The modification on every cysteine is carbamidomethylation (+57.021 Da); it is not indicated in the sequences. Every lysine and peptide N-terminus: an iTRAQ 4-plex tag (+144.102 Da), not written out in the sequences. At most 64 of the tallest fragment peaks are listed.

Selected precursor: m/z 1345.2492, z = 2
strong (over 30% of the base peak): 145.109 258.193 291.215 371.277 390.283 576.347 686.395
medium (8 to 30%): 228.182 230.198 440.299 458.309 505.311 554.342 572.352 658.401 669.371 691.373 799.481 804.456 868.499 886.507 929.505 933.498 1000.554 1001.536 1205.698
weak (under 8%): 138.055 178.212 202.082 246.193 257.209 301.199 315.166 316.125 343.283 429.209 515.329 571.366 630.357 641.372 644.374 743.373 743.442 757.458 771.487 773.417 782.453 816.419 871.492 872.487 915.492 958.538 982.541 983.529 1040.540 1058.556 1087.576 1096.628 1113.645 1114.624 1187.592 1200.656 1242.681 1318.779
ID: IISNNLSNIEELKEIDADVK
Match confidence: near certain, 99%
Not ruled out: -
Modified residues: only the fixed ones | Molecular formula: C109[13C]9H201N28[15N]3O39 | Calculated mass: 2688.4911 Da | Cleavages seen: 19 of 19 | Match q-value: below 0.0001 | Protein: Pyruvate dehydrogenase E1 component subunit alpha, testis-specific form, mitochondrial (Pdha2, P35487) | Position in protein: 325-344 | Neutral mass: 2688.484 Da
Identified fragments: 145.109 intact tag, 202.082 SN internal, 230.198 a1, 258.193 b1, 291.215 y1, 315.166 ISN internal, 316.125 SNN internal, 343.283 a2, 371.277 b2, 390.283 y2, 429.209 ISNN internal, 440.299 b3-18, 458.309 b3, 505.311 y3, 515.329 ELK internal, 554.342 b4-18, 572.352 b4, 576.347 y4, 630.357 KEID internal, 644.374 EELK internal, 658.401 a5, 669.371 b5-17, 686.395 b5, 691.373 y5, 771.487 a6, 782.453 b6-17, 799.481 b6, 804.456 y6, 868.499 b7-18, 886.507 b7, 915.492 y7-18, 933.498 y7, 982.541 b8-18, 983.529 b8-17, 1000.554 b8, 1113.645 b9, 1205.698 y8, 1242.681 b10, 1318.779 y9

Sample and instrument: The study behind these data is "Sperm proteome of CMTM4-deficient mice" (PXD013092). Sample source (organism): Mus musculus. Sample conditions: material: sperm; itraq mix: Cmtm4 knockout and wild type. Peptides were produced with trypsin as the protease. Spectrometer: Q Exactive.